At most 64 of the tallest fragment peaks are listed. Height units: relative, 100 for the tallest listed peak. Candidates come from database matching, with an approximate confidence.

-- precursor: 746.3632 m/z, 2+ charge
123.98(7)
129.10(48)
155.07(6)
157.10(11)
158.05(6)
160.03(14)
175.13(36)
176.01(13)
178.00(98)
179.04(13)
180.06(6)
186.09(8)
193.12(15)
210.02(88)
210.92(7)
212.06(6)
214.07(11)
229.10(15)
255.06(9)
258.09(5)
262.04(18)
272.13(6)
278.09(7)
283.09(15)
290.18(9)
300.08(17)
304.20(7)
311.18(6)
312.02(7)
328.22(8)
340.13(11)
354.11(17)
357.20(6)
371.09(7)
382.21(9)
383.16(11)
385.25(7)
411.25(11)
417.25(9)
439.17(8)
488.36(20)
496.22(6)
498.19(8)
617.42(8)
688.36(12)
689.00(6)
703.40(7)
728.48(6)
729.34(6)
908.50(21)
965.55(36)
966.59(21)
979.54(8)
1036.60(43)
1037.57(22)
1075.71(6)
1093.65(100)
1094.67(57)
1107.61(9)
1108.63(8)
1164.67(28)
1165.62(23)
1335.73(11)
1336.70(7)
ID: [Carbamidomethyl]-VGGNAGAYGAEALER [0.40]
Labelled peaks:
| m/z | ion |
|---|---|
| 129.10 | a1+ |
| 1036.60 | y10+ |
| 175.13 | y1+ |
| 1037.57 | y10+ iso1 |
| 908.50 | y8+ |
| 488.36 | y4+ |
| 688.36 | y6+ |
| 1335.73 | y14+ |
| 214.07 | b2+ |
| 157.10 | b1+ |
| 417.25 | y3+ |
| 1107.61 | y11+ |
| 617.42 | y5+ |
| 186.09 | a2+ |
| 979.54 | y9+ |
| 439.17 | b5-NH3+ |
| 304.20 | y2+ |
| 385.25 | b4+ |
| 1336.70 | y14+ iso1 |
| 357.20 | a4+ |
| 496.22 | b6-NH3+ |
| 1075.71 | b12+ |
| 729.34 | b8-H2O+ |
| 728.48 | y7-NH3+ |

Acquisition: The protein sample was treated with trypsin for digestion. Which fragmentation method? HCD. The fragment scans are low resolution (about ±0.5 m/z).